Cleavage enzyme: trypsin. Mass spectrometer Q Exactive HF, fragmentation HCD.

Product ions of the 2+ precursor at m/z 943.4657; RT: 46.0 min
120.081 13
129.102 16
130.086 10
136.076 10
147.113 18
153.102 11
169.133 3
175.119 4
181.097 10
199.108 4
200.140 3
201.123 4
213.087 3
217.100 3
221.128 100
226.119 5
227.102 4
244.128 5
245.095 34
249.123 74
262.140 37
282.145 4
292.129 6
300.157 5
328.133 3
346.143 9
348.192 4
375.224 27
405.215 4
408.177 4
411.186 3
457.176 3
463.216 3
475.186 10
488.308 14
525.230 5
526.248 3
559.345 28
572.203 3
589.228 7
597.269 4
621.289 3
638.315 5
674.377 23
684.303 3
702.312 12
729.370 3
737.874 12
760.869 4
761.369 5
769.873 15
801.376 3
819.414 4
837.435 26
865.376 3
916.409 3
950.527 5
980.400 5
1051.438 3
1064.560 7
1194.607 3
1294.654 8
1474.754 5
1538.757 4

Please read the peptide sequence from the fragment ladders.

The precursor m/z of 943.4657 at charge 2+ translates to a neutral mass of 1884.917 Da.

y series | from C-terminus | start H2O + H+ (19.018):
y1 147.113: +128.095 = K
y2 262.140: +115.027 = D
y3 375.224: +113.084 = L/I
y4 488.308: +113.084 = L/I
y5 559.345: +71.037 = A
y6 674.377: +115.032 = perhaps D
y7 837.435: +163.058 = Y
y8 950.527: +113.092 = L/I
y9 1064.560: +114.033 = N
y11 1294.654: +230.094 = a gap that may be E + T, or M + V (this step gives no order)
Last y -> MH+ (whole peptide): 591.27 = an unresolved gap

b ions read from the N-terminal end; the starting point is a proton (1.007):
b2 249.123: +248.116 = a gap that may be F + T (this step gives no order)
b3 348.192: +99.069 = V

Between the cleavages of b 348.192 and y 1294.654, by the precursor mass: 244.09 = a gap that may be D + E, or M(+15.99) + P (this step gives no order)

Combined: (248.116 Da)V(244.09 Da)(230.094 Da)NLY(115.032 Da)ALLDK. These steps give only the mass of each gap. Read L as L or I.

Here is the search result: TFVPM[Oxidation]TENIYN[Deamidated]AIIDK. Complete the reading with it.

- TF: calculated 248.116, observed 248.116
- PM[Oxidation]: calculated 244.088, observed 244.09
- TE: calculated 230.090, observed 230.094
- N[Deamidated]: calculated 115.027, observed 115.032
Total: 1884.918 Da calculated, 1884.917 Da from the precursor.

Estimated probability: 99%
Assignments: {"Imm-F": 120.08, "y1-H2O": 129.10, "y1-NH3": 130.09, "Imm-Y": 136.08, "y1": 147.11, "int. PM[Oxidation]-CO": 217.10, "a2": 221.13, "y2-H2O": 244.13, "int. PM[Oxidation]": 245.10, "b2": 249.12, "y2": 262.14, "int. N[Deamidated]AI": 300.16, "int. PM[Oxidation]T-H2O": 328.13, "int. PM[Oxidation]T": 346.14, "b3": 348.19, "y3": 375.22, "int. IYN[Deamidated]A": 463.22, "int. PM[Oxidation]TE": 475.19, "y4": 488.31, "y5": 559.35, "int. PM[Oxidation]TEN": 589.23, "y6": 674.38, "int. PM[Oxidation]TENI": 702.31, "y13-CH4SO++": 737.87, "y13-H2O++": 760.87, "y13-H2O++ isotope": 761.37, "y13++": 769.87, "y14++": 819.41, "y7": 837.44, "y8": 950.53, "y9": 1064.56, "y11": 1294.65}